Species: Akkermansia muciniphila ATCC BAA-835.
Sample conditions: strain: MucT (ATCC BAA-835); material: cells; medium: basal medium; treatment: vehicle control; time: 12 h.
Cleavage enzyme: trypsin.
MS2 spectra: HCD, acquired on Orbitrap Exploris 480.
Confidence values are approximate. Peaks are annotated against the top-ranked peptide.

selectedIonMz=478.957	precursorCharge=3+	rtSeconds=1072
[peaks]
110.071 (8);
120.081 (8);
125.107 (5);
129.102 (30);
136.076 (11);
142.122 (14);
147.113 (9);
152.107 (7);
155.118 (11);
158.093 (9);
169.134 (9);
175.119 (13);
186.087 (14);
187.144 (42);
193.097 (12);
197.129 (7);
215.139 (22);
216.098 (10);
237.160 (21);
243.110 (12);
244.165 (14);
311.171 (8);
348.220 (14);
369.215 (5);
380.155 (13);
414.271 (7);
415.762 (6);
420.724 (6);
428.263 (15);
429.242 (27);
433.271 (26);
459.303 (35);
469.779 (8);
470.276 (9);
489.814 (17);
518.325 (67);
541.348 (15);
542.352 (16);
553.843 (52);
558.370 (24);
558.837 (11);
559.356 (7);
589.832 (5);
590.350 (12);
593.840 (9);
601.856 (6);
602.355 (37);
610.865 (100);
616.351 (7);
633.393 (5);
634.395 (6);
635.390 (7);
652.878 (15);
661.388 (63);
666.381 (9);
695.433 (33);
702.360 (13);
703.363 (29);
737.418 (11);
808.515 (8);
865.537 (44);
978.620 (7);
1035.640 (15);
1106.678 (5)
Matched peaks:
175.119 y1+
459.303 y4+
558.370 y5+
695.433 y6+
348.220 y6++
808.515 y7+
865.537 y8+
433.271 y8++
978.620 y9+
489.814 y9++
1035.640 y10+
518.325 y10++
1106.678 y11+
553.843 y11++
610.865 y12++
661.388 y13++
215.139 b2+
158.093 y1-NH3+
541.348 y5-NH3+
602.355 y12-NH3++
652.878 y13-NH3++
197.129 b2-H2O+
311.171 b3-H2O+
187.144 a2+
186.087 NA internal
216.098 TN internal
243.110 NAG internal
110.071 immonium H
Best hit: LTNAGLGLHVGKVR
Posterior probability: 0.99
Modified residues: none
Monoisotopic mass: 1433.8467 Da
Bond coverage: 11 of 13
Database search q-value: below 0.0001
Protein match: ErfK/YbiS/YcfS/YnhG family protein (Amuc_0820, B2UQB8)
Measured neutral mass: 1433.849 Da
Order not fixed by the main ion series: G11-V13